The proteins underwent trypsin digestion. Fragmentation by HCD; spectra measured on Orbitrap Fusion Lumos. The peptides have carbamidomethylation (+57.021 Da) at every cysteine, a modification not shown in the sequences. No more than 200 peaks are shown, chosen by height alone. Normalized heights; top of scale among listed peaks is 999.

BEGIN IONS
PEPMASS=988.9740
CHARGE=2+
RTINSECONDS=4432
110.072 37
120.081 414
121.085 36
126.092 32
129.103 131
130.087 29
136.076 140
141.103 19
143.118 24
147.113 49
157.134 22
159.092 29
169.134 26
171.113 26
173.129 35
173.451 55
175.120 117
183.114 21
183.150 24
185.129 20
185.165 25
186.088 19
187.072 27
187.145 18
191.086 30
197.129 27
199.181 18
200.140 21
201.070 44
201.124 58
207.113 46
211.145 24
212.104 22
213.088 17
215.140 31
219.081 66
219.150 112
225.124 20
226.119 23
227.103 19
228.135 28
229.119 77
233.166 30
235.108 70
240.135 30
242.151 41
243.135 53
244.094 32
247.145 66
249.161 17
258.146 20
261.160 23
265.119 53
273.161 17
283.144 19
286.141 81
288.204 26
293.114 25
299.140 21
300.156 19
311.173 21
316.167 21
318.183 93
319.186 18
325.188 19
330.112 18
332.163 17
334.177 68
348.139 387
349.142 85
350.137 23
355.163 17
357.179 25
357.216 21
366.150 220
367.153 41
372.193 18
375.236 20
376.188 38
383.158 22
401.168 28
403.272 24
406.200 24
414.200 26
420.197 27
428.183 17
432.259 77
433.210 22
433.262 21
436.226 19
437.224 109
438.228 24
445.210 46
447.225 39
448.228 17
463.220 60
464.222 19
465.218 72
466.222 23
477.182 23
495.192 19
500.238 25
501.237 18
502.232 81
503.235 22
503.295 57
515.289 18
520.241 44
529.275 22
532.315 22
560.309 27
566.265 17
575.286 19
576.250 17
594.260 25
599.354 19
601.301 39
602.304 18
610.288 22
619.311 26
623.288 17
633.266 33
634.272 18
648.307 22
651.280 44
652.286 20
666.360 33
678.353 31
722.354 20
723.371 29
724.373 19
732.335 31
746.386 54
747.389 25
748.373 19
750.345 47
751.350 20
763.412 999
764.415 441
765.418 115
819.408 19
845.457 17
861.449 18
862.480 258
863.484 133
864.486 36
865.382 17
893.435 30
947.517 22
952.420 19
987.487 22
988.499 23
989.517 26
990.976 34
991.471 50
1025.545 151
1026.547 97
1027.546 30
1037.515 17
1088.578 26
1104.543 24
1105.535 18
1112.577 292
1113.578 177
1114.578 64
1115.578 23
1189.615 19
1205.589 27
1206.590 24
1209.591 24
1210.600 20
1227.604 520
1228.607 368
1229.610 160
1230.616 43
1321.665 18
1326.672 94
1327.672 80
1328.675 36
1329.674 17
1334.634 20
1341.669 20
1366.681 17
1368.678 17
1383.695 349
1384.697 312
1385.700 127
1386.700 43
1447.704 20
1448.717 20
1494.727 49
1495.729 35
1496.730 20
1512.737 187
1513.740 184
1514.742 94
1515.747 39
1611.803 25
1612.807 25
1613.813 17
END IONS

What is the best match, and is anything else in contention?
MSFVEGVDSYVPYAGSLR
ID confidence: firm, 99%

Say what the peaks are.
y7 = 763.412; y11 = 1227.604; y7 isotope = 764.415; imm. F = 120.081; b3-H2O = 348.139; y11 isotope = 1228.607; y13 = 1383.695; y13 isotope = 1384.697; y10 = 1112.577; y8 = 862.480; b3 = 366.150; y14 = 1512.737; y14 isotope = 1513.740; y10 isotope = 1113.578; y11 2nd isotope = 1229.610; y9 = 1025.545; imm. Y = 136.076; y8 isotope = 863.484; y13 2nd isotope = 1385.700; y1 = 175.120; y7 2nd isotope = 765.418; internal FV-CO = 219.150; a4 = 437.224; y9 isotope = 1026.547; y12 = 1326.672; y14 2nd isotope = 1514.742; b3-H2O isotope = 349.142; internal VEG = 286.141; y12 isotope = 1327.672; y4 = 432.259; internal VE = 229.119; b4 = 465.218; internal SF = 235.108; internal SFV = 334.177; b2 = 219.081; internal FV = 247.145; y10 2nd isotope = 1114.578; internal SFVE = 463.220; internal SL = 201.124; y5 = 503.295; y7-NH3 = 746.386; y14-H2O = 1494.727; b7 = 750.345; internal SF-CO = 207.113; b6 = 651.280; b2-H2O = 201.070; y11 3rd isotope = 1230.616; y13 3rd isotope = 1386.700; b3 isotope = 367.153; y14 3rd isotope = 1515.747; internal SYVP = 447.225; internal FVE = 376.188; y8 2nd isotope = 864.486; y12 2nd isotope = 1328.675; imm. F isotope = 121.085; internal SL-CO = 173.129; y14-H2O isotope = 1495.729; y6 = 666.360; b6-H2O = 633.266; b7-H2O = 732.335; y9 2nd isotope = 1027.546; internal GSL-H2O = 240.135; a2 = 191.086; internal EGVD = 401.168; internal VP = 197.129; internal EG = 187.072; y2 = 288.204; internal VP-CO = 169.134; b5 = 594.260; y15 isotope = 1612.807; y15 = 1611.803; y7-NH3 isotope = 747.389; a4 isotope = 438.228; y11-H2O = 1209.591; b4 isotope = 466.222; y10 3rd isotope = 1115.578; internal FVEG = 433.210; internal SL-H2O = 183.114; internal SFV-H2O = 316.167; y4 isotope = 433.262; y3 = 375.236; b6 isotope = 652.286; y14-H2O 2nd isotope = 1496.730; a7 = 722.354; y11-H2O isotope = 1210.600; internal GSL = 258.146; b7 isotope = 751.350; internal SFVE isotope = 464.222; b9 = 952.420; b6-H2O isotope = 634.272; b8 = 865.382; y12 3rd isotope = 1329.674; y8-NH3 = 845.457; a5 = 566.265; internal SYVP isotope = 448.228; a6 = 623.288; b5-H2O = 576.250; internal PYA = 332.163; y15 2nd isotope = 1613.813

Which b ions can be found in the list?
b2, b3, b4, b5, b6, b7, b8 and b9.

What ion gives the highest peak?
m/z 763.412 is assigned as y7, that is, the last 7 residues (PYAGSLR), charge 1+.

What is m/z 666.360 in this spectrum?
The signal at m/z 666.360 is annotated y6: the last 6 residues (YAGSLR), charge 1+.